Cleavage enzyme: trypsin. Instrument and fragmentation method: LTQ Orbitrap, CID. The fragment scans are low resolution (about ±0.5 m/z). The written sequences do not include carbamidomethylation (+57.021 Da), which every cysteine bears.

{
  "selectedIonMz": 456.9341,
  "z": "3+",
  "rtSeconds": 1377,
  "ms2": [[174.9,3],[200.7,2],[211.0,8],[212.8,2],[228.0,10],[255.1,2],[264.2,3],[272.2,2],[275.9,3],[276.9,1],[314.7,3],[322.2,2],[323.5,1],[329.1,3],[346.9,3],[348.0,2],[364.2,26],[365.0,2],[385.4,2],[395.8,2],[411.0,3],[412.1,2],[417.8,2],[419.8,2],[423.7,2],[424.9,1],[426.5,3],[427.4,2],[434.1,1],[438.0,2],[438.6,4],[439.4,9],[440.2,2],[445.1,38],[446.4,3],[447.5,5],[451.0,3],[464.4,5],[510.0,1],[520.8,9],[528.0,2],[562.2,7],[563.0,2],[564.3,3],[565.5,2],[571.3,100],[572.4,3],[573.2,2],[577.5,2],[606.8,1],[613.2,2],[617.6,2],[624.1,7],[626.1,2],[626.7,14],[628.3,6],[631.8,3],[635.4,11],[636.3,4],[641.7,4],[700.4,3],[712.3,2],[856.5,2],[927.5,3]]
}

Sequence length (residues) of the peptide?
12 amino acid residues.

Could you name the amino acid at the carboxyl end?
Arginine (R)

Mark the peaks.
  174.9 y1 +R
  628.3 y5
  314.7 y5++
  364.2 y6++ +V
  927.5 y8 +AE
  464.4 y8++
  520.8 y9++ +L
  571.3 y10++ +T
  635.4 y11++ +Q
  228.0 b2 +VQ
  329.1 b3 +T
  211.0 b2-NH3
  626.7 y11-H2O++ or y11-NH3++

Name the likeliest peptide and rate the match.
VQTLAEVPDKIR
P(correct): 0.99